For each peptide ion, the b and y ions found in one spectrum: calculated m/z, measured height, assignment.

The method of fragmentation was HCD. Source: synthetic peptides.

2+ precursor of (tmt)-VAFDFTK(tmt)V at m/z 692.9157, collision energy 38
329.239: 100 = b1
400.276: 66 = b2
475.344: 36 = y2
547.344: 24 = b3
576.392: 28 = y3
634.376: 25 = b7²⁺
662.371: 99 = b4
723.460: 74 = y4
809.440: 18 = b5
838.487: 27 = y5
910.487: 11 = b6
985.556: 25 = y6
1056.593: 61 = y7

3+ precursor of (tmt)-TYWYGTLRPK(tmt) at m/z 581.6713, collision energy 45
237.168: 4 = y2²⁺
331.218: 45 = b1
376.276: 50 = y1
450.795: 3 = y6²⁺
473.328: 100 = y2
494.281: 53 = b2
532.327: 5 = y7²⁺
625.366: 5 = y8²⁺
680.361: 40 = b3
706.898: 5 = y9²⁺
843.424: 13 = b4
900.583: 8 = y6
1001.493: 5 = b6
1063.646: 13 = y7
1249.725: 7 = y8

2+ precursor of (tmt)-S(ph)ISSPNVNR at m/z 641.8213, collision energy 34
175.119: 100 = y1
289.162: 21 = y2
388.230: 11 = y3
397.169: 71 = b1
502.273: 5 = y4
510.253: 5 = b2
597.285: 7 = b3
599.326: 89 = y5
684.317: 12 = b4
686.358: 38 = y6
773.390: 56 = y7
886.474: 47 = y8
895.412: 15 = b6
994.481: 11 = b7
1108.524: 4 = b8

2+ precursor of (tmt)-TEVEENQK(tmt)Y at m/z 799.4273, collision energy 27
331.218: 22 = b1
460.260: 52 = b2
539.339: 24 = y2
559.329: 27 = b3
667.398: 15 = y3
688.371: 34 = b4
708.890: 100 = b8²⁺
781.441: 40 = y4
817.414: 39 = b5
910.483: 37 = y5
931.457: 19 = b6
1039.526: 52 = y6
1059.516: 28 = b7
1138.594: 40 = y7
1267.637: 30 = y8

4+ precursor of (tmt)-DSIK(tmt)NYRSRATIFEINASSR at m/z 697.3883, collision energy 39
175.119: 95 = y1
262.151: 10 = y2
345.197: 55 = b1
349.183: 10 = y3
420.220: 15 = y4
451.789: 10 = b4²⁺
534.263: 55 = y5
545.313: 10 = b3
647.347: 60 = y6
711.909: 10 = b8²⁺
714.069: 50 = b14³⁺
776.390: 30 = y7
789.778: 40 = b16³⁺
813.457: 20 = b17³⁺
814.785: 25 = y19³⁺
871.478: 100 = b19³⁺
923.458: 35 = y8
1208.627: 15 = y11

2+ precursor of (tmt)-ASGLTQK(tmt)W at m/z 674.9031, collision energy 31
301.207: 39 = b1
388.239: 19 = b2
445.261: 16 = b3
558.345: 35 = b4
562.355: 29 = y2
572.858: 100 = b7²⁺
659.393: 29 = b5
690.414: 23 = y3
787.451: 26 = b6
791.461: 35 = y4
904.545: 6 = y5
961.567: 26 = y6
1048.599: 55 = y7

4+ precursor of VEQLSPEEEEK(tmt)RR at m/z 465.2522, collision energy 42
175.119: 100 = y1
229.118: 24 = b2
344.743: 11 = y3²⁺
357.177: 4 = b3
359.207: 12 = y6³⁺
402.221: 4 = y7³⁺
409.264: 11 = y4²⁺
434.572: 52 = y8³⁺
463.583: 16 = y9³⁺
473.785: 10 = y5²⁺
538.307: 27 = y6²⁺
602.828: 30 = y7²⁺
651.354: 59 = y8²⁺
694.870: 39 = y9²⁺
751.412: 12 = y10²⁺

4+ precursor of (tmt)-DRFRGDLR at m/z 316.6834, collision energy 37
175.119: 45 = y1
251.153: 22 = b2²⁺
268.827: 2 = b4³⁺
287.835: 2 = b5³⁺
288.203: 100 = y2
307.179: 6 = y7³⁺
308.680: 3 = y5²⁺
324.687: 2 = b3²⁺
326.177: 10 = b6³⁺
345.197: 15 = b1
382.214: 8 = y6²⁺
403.230: 6 = y3
431.248: 1 = b5²⁺
460.251: 11 = y4
501.298: 2 = b2
648.367: 3 = b3

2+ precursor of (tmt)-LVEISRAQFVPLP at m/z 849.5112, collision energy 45
116.071: 42 = y1
229.155: 8 = y2
343.254: 70 = b1
442.323: 37 = b2
464.295: 18 = b6²⁺
563.843: 46 = b8²⁺
571.365: 100 = b3
637.377: 28 = b9²⁺
684.449: 50 = b4
735.438: 9 = b11²⁺
771.481: 21 = b5
927.582: 10 = b6
998.620: 10 = b7
1126.678: 6 = b8
1127.657: 7 = y10
1256.700: 10 = y11
1355.768: 8 = y12

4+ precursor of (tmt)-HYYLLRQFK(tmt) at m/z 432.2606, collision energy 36
184.118: 17 = b1²⁺
265.650: 4 = b2²⁺
347.182: 4 = b3²⁺
367.229: 100 = b1
376.276: 35 = y1
403.724: 2 = b4²⁺
404.256: 7 = y4²⁺
460.798: 39 = y5²⁺
517.340: 83 = y6²⁺
523.344: 15 = y2
530.292: 37 = b2
538.316: 2 = b6²⁺
598.871: 59 = y7²⁺
602.345: 1 = b7²⁺
651.403: 14 = y3
680.403: 12 = y8²⁺
693.356: 10 = b3
806.440: 3 = b4
1203.684: 2 = b7